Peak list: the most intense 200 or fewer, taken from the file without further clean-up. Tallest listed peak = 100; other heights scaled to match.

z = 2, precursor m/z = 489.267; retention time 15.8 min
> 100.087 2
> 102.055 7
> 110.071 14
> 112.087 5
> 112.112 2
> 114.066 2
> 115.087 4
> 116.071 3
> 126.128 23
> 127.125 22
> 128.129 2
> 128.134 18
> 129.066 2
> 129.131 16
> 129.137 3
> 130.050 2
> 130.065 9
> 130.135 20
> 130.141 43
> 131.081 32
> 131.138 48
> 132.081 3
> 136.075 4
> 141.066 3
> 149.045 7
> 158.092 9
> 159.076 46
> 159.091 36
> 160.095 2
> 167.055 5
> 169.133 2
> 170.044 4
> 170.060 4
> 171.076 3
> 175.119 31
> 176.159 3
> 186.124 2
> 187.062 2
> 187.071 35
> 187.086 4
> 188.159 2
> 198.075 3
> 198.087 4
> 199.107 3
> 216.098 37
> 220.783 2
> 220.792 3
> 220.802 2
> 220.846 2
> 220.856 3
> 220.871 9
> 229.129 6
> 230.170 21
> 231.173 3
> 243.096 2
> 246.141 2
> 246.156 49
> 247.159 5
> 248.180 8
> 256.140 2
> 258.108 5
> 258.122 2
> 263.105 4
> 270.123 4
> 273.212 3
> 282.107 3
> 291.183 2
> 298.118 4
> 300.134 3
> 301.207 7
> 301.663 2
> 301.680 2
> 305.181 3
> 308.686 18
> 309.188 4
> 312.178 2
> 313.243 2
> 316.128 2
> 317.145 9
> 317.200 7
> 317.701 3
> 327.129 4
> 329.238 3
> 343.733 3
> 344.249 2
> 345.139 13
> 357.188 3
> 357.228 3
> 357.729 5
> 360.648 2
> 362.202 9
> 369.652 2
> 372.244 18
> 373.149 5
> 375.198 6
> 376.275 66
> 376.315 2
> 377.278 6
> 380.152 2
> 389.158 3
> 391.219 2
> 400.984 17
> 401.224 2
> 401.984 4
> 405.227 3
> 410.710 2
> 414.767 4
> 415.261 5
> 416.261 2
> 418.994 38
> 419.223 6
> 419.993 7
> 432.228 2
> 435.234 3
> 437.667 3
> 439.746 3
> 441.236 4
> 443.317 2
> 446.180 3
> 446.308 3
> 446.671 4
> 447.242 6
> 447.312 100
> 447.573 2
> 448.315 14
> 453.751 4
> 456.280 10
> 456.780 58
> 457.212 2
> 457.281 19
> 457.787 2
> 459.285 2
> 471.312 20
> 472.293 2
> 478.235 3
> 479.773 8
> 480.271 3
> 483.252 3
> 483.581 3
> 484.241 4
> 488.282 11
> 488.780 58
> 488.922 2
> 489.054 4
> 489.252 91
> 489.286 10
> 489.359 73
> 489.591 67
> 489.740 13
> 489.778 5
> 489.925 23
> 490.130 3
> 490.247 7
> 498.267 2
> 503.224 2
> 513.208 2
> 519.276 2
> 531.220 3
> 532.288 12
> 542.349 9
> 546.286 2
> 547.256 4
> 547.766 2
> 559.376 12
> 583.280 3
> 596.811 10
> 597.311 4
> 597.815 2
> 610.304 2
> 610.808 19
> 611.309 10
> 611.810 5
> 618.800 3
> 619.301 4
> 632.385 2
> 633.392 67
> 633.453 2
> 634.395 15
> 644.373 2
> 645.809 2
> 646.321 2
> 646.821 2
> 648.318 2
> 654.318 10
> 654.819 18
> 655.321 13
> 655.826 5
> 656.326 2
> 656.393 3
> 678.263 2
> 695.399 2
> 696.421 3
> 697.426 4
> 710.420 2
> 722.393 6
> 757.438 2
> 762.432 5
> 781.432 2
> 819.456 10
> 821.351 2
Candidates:
1. SAGEWAK[TMT6plex] (0.95)
Chemical formula: C41[13C]4H69N10[15N]O13; Theoretical neutral mass: 976.5181 Da; Intensity explained: 35%; Source protein: Phosphoribosylformylglycinamidine synthase subunit PurL (purL, A0ABX6NF98); Protein positions: 155-161; Order not fixed by the main ion series: S1-A2
Peak assignments:
mz,ion
102.055,immonium E
126.128,reporter ion
127.125,reporter ion
128.129,reporter ion
128.134,reporter ion
129.131,reporter ion
129.137,reporter ion
130.135,reporter ion
130.141,reporter ion
131.138,reporter ion
141.066,b2-H2O
159.076,b2
159.091,immonium W
160.095,immonium W M+1
198.087,b3-H2O
216.098,b3
230.170,intact tag
231.173,intact tag M+1
258.108,internal AGE
317.145,a4
327.129,b4-H2O
345.139,b4
373.149,internal GEW
376.275,y1
377.278,y1 M+1
401.224,y5-H2O++
447.312,y2
448.315,y2 M+1
503.224,a5
513.208,b5-H2O
531.220,b5
633.392,y3
634.395,y3 M+1
762.432,y4
819.456,y5

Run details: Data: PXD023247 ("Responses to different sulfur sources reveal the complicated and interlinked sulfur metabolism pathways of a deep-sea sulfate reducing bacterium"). Sample from Oceanidesulfovibrio marinus. Sample conditions: run type: fraction series; strain: CS1; material: cells. The protease used was trypsin. The instrument was Q Exactive Plus, and the fragmentation method was HCD.